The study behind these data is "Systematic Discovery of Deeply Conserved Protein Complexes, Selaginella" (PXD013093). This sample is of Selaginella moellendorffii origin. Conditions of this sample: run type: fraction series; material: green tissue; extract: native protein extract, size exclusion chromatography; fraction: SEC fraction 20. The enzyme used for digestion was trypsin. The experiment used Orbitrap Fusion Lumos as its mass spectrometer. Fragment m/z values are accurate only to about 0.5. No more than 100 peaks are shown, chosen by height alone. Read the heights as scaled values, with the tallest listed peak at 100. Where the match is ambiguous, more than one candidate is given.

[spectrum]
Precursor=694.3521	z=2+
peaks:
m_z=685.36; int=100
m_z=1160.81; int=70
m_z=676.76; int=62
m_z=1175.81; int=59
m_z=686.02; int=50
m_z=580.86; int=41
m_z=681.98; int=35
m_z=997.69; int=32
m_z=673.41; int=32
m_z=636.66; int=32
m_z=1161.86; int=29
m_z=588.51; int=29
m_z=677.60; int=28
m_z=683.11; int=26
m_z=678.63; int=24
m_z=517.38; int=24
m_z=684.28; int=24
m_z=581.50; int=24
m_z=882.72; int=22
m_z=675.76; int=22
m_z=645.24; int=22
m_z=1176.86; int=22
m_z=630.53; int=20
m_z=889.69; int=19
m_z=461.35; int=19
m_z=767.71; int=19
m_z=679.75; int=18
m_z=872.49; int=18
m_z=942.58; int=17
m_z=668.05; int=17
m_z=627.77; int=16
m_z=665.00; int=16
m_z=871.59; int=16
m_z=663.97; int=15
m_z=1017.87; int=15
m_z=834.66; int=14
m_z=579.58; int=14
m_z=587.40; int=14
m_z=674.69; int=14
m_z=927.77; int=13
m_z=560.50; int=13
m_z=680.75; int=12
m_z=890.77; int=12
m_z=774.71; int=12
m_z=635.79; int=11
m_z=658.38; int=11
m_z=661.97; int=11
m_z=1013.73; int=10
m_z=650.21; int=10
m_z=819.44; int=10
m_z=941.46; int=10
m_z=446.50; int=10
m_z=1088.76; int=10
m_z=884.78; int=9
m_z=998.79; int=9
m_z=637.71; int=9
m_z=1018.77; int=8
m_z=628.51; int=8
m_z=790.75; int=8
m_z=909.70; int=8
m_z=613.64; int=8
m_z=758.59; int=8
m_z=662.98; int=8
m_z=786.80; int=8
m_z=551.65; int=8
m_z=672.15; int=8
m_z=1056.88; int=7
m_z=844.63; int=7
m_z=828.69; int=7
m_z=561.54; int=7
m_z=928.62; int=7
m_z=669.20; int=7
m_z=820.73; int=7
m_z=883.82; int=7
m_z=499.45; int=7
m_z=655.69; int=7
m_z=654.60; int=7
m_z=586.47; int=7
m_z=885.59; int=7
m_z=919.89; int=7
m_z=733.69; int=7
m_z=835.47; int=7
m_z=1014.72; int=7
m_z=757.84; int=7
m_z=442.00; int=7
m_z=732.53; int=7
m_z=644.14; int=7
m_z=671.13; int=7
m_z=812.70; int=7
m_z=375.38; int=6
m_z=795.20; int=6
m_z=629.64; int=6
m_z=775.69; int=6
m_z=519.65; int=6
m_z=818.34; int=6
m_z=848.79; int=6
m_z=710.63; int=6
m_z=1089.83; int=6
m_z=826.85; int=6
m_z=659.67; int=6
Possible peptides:
- VQYDDHLAASLR	99%
PTMs: none
Theoretical neutral mass: 1386.6892 Da
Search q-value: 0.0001
Precursor neutral mass: 1386.690 Da
Assignments: y3 375.38, y8^2 442.00, y4 446.50, y5 517.38, y10^2 580.86, y6 630.53, y11^2 645.24, prec-H2O^2 685.36, b6 758.59, y7 767.71, b7 871.59, y8 882.72, y8 iso1 883.82, b8 942.58, y9 997.69, y9 iso1 998.79, b9 1013.73, b9 iso1 1014.72, y10 1160.81, y10 iso1 1161.86